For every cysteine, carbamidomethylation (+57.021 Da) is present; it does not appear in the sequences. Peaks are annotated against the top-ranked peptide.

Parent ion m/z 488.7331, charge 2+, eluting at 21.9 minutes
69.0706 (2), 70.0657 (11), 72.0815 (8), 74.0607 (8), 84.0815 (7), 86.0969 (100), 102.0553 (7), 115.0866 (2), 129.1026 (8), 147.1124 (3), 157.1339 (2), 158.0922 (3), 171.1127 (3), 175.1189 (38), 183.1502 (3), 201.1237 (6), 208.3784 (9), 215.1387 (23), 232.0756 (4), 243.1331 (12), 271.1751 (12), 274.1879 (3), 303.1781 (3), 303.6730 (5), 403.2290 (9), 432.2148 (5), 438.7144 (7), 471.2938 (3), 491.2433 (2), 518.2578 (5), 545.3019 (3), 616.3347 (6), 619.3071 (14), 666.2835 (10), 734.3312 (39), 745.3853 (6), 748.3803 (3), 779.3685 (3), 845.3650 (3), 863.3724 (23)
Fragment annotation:
175.1189	y1
403.2290	y3
518.2578	y4
619.3071	y5
734.3312	y6
863.3724	y7
243.1331	b2
158.0922	y1-NH3
845.3650	y7-H2O
215.1387	a2
72.0815	immonium V
74.0607	immonium T
86.0969	immonium L/I
102.0553	immonium E
Peptide call: IEDTDVER (confidence 99%)
Chemical formula: C39H65N11O18 | Monoisotopic mass: 975.4509 Da | Cleavages seen: 6 of 7 | Observed mass: 975.452 Da

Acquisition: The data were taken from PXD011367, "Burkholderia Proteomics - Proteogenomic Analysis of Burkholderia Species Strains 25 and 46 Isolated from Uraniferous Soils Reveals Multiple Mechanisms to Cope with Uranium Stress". Taxonomy: Burkholderia sp. H5.7(2011). Cleaved with trypsin. Data were collected on Q Exactive.